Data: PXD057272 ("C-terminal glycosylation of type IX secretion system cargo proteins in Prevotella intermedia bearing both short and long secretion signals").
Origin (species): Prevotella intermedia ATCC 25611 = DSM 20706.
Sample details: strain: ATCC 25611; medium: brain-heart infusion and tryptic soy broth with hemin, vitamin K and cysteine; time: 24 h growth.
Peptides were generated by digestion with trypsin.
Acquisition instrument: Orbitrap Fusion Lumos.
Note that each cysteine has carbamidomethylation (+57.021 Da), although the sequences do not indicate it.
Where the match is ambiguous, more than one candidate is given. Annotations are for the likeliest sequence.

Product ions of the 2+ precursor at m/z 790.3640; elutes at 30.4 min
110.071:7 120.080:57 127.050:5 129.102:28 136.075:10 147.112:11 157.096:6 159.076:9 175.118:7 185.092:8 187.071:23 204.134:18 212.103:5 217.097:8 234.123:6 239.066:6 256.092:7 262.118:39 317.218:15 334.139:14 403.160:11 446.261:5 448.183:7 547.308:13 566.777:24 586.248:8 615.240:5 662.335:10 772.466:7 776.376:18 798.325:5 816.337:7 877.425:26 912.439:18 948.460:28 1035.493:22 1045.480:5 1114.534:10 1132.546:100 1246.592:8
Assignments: y1 +K 147.112, y2 +G 204.134, y3 +L 317.218, y4 +E 446.261, y5 +T 547.308, y6 +D 662.335, y7 +N 776.376, y8 +T 877.425, y9 +A 948.460, y10 +S 1035.493, y11 +P 1132.546, y11^2 566.777, y12 +N 1246.592, b2 +GE 187.071, b3 +F 334.139, b4 +N 448.183, y1-H2O 129.102, y11-H2O 1114.534, b6-NH3 615.240, a2 159.076, internal PS-CO 157.096, internal PS 185.092, internal NP 212.103, internal FN-CO 234.123, internal FN 262.118, internal PSATND 586.248, immonium F 120.080
Likeliest peptide: GEFNPSATNDTELGK (75%); something unlisted (25%)